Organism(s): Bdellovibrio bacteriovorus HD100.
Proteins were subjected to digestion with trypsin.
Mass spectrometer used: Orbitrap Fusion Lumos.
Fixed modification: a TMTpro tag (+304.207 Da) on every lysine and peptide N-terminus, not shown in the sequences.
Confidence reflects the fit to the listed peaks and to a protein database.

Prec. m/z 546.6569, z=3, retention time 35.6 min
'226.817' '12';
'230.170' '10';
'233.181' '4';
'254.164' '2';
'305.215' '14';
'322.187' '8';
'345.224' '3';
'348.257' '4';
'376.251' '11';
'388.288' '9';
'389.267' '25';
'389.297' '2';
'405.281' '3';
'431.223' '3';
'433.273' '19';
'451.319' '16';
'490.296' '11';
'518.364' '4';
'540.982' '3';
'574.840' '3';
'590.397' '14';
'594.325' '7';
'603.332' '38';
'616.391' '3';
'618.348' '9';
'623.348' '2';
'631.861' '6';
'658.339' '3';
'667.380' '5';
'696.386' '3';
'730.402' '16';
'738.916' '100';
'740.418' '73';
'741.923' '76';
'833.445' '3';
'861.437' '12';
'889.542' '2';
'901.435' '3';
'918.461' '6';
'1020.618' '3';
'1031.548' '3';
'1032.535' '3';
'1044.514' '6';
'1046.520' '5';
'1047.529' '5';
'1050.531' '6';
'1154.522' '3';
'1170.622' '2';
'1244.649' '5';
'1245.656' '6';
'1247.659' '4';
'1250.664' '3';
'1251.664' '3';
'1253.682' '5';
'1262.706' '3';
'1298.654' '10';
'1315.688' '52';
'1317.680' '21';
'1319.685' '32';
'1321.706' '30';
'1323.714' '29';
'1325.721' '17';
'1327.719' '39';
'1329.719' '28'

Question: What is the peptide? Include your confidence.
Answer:
1) ANQNEGLRK, probability 0.99

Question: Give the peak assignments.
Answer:
| m/z | ion |
|---|---|
| 451.319 | y1 |
| 389.267 | y4^2+ |
| 1020.618 | y6 |
| 574.840 | y7^2+ |
| 1262.706 | y8 |
| 631.861 | y8^2+ |
| 376.251 | b1 |
| 490.296 | b2 |
| 618.348 | b3 |
| 861.437 | b5 |
| 918.461 | b6 |
| 1031.548 | b7 |
| 594.325 | b8^2+ |
| 590.397 | y2-NH3 |
| 889.542 | y5-NH3 |
| 623.348 | y8-NH3^2+ |
| 901.435 | b6-NH3 |
| 1170.622 | b8-NH3 |
| 348.257 | a1 |
| 833.445 | a5 |
| 540.982 | p-NH3^3+ |
| 305.215 | whole tag |

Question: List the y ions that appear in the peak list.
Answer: y1, y4, y6, y7 and y8.

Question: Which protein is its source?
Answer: Phosphoenolpyruvate synthase (ppsA, Q6MIK2), residues 560 to 568.

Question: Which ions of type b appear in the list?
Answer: b1, b2, b3, b5, b6, b7 and b8.

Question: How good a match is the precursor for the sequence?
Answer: Computed m/z 546.6575, giving -1.1 ppm error.